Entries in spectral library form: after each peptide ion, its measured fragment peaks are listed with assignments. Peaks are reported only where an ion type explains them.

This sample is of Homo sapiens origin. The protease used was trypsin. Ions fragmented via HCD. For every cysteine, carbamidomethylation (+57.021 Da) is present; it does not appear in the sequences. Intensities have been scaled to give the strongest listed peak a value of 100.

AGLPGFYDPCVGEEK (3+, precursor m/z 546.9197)
101.071 10 a2+
102.055 23 E immonium
120.081 74 F immonium
129.066 11 b2+
129.102 69 y1-H2O+
130.086 33 y1-NH3+
133.043 14 C(cam) immonium
136.076 100 Y immonium
147.113 51 y1+
242.150 10 b3+
258.145 27 y2-H2O+
276.155 21 y2+
302.150 33 int PGF
357.157 10 int PCV
387.189 9 y3-H2O+
409.690 16 y7++
462.220 48 y4+
465.214 11 int PGFY
561.288 37 y5+
580.239 45 int PGFYD
721.313 21 y6+
818.370 58 y7+
Confidence: confident